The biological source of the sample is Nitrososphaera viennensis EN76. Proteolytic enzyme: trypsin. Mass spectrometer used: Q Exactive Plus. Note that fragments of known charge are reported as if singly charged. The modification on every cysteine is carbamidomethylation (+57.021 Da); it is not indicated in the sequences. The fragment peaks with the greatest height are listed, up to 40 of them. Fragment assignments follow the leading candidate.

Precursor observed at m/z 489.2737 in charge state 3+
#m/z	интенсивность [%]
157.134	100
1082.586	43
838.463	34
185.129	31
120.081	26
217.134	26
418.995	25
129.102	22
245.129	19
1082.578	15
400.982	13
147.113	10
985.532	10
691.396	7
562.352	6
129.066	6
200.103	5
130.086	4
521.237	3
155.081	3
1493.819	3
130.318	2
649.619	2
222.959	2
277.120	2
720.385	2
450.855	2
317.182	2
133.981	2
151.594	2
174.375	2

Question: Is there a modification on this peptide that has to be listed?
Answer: Nope.

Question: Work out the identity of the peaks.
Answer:
y1	147.113
y5	562.352
y6	691.396
y7	838.463
y8	985.532
y9	1082.586
b2	185.129
y1-H2O	129.102
y1-NH3	130.086
a2	157.134
internal AG	129.066
internal AGA	200.103
internal PF-CO	217.134
internal PF	245.129
internal TSK	317.182
internal PFFE	521.237
imm. F	120.081

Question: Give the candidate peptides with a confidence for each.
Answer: ALAGAPFFETSKVK (prob. 0.99)

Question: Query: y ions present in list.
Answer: y1, y5, y6, y7, y8 and y9.